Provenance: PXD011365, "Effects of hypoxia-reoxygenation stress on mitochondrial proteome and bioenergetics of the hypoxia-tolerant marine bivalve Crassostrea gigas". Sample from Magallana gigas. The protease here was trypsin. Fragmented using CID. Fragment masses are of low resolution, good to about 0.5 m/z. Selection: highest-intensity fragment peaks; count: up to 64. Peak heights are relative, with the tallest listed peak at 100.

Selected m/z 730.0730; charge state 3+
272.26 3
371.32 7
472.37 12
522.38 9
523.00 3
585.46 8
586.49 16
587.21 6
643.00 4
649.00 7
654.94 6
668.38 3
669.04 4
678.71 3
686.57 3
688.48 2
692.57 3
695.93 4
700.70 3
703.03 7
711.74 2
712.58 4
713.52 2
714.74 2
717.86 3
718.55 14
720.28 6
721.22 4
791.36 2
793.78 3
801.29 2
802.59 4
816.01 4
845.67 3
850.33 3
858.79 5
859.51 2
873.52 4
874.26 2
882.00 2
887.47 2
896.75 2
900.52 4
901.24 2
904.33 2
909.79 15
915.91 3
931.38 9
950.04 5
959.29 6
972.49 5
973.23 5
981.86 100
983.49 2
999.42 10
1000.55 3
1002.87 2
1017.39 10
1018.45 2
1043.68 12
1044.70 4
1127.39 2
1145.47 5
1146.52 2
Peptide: LLTDDM(ox)QALKPTLFITVPR
Reliability: very high
Modified residues: oxidation on M6; Molecular formula: C99H166N24O29S; Calculated monoisotopic mass: 2187.1973 Da; Mass error: -0.1 ppm; Cleavages seen: 13 of 18; Observed mass: 2187.197 Da; Order not shown by the fragments: M6-Q7, P11-T12, L13-F14, P18-R19
Interpreted peaks: y2 (272.26); y3 (371.32); y4 (472.37); y9^2+ (522.38); y5 (585.46); y10^2+ (586.49); y11^2+ (643.00); y12^2+ (678.71); b14^2+ (802.59); y14^2+ (816.01); y7 (845.67); y15^2+ (873.52); b8-NH3 (887.47); b16^2+ (909.79); y16^2+ (931.38); y17^2+ (981.86); b18-NH3^2+ or b9-H2O (999.42); y9 (1043.68); y9 isotope (1044.70)